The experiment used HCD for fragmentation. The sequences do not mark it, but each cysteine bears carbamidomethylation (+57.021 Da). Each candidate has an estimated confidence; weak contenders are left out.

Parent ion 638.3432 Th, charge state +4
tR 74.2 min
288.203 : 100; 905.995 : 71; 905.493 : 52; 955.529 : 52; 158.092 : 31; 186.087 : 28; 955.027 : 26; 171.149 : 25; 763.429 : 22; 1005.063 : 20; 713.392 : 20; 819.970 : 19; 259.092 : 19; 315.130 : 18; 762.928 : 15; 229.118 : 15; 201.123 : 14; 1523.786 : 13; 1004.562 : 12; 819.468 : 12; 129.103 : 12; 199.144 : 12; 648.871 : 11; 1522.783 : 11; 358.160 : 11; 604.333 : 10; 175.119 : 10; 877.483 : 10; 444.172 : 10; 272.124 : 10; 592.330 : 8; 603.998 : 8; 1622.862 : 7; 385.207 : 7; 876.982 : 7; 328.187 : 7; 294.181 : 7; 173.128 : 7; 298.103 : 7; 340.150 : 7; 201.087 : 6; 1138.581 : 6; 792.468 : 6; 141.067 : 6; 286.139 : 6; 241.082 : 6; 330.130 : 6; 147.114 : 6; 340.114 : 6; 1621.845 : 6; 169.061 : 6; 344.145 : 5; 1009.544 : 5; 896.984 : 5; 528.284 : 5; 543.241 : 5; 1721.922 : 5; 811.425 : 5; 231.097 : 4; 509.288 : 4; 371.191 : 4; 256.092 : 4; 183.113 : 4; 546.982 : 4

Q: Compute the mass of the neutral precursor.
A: 2549.344 Da, where the mass equals 4 times (m/z − 1.00728).

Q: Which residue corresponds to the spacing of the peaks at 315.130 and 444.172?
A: Subtraction gives 129.042, which matches the residue mass of glutamate (E) (129.043).

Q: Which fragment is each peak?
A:
175.119  y_1
288.203  y_2
528.284  y_10(2+)
592.330  y_11(2+)
648.871  y_12(2+)
713.392  y_13(2+)
762.928  y_14(2+)
819.468  y_15(2+)
876.982  y_16(2+)
905.493  y_17(2+)
603.998  y_17(3+)
955.027  y_18(2+)
1004.562  y_19(2+)
186.087  b_2
315.130  b_3
444.172  b_4
543.241  b_5
896.984  y_17-NH3(2+)
169.061  b_2-NH3
298.103  b_3-NH3
158.092  a_2
171.149  int(VV-CO)
199.144  int(VV)
201.087  int(AE)
201.123  int(EV-CO)
229.118  int(EV)
231.097  int(EE-CO)
241.082  int(EE-H2O)
259.092  int(EE)
272.124  int(VGD)
286.139  int(GDL)
328.187  int(EVV)
330.130  int(AEE)
340.150  int(EEV-H2O)
358.160  int(EEV)
371.191  int(VVGD)
385.207  int(VGDL)
604.333  y_17(3+) 13C
763.429  y_14(2+) 13C
819.970  y_15(2+) 13C
877.483  y_16(2+) 13C
905.995  y_17(2+) 13C
955.529  y_18(2+) 13C
1005.063  y_19(2+) 13C

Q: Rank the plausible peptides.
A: NAEEVVVGDLVEIKGGDRVPADLR - 99%

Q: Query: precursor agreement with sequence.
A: The calculated value is m/z 638.3435, and the resulting error is -0.5 ppm.

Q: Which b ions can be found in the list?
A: b2, b3, b4 and b5.